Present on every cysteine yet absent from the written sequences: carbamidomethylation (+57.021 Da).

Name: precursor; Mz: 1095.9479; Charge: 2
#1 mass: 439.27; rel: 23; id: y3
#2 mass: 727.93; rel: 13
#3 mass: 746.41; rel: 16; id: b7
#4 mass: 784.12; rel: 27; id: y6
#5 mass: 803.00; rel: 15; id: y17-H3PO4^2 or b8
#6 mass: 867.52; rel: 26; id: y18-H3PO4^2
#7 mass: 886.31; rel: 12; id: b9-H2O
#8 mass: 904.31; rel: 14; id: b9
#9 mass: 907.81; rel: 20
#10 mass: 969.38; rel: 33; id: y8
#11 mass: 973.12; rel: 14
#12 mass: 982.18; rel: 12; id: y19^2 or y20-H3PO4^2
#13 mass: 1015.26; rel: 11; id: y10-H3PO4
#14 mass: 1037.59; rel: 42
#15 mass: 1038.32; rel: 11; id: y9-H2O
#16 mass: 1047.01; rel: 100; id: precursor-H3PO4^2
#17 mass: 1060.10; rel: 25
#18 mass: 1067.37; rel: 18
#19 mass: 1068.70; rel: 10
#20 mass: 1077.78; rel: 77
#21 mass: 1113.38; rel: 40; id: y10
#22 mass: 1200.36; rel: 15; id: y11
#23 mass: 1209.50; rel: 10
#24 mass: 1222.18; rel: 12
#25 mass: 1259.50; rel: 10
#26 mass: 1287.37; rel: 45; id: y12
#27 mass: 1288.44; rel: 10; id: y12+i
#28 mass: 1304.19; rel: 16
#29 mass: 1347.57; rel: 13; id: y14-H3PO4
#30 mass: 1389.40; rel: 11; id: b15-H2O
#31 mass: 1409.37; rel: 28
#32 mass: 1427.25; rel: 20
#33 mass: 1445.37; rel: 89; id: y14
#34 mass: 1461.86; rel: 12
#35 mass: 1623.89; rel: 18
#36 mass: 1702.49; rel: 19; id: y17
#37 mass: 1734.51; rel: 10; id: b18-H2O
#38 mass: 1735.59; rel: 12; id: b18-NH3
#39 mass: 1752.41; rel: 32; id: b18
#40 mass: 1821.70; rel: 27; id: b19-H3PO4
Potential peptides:
* EVMESAVGTSSGSGQSEES[Phospho]PR (secure)
PTMs: phosphorylation on S19
Elemental formula: C82H136N25O41PS
Calculated monoisotopic mass: 2189.8784 Da
Error: +1.3 ppm
Backbone bonds with an ion: 8 of 20
Measured neutral mass: 2189.881 Da
Order taken from the database: E1-E4, S5-V7, G8-T9, G12-S13, G14-Q15, S16-E18, S19-R21

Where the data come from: Sample origin: Mus musculus. Experimental condition: run type: fraction series; material: testis; extract: phosphopeptides, SCX-IMAC enrichment; fraction: 4. The sample was digested using trypsin. Fragmentation: CID; instrument: LTQ Orbitrap. MS2 resolution: low (0.5 m/z tolerance).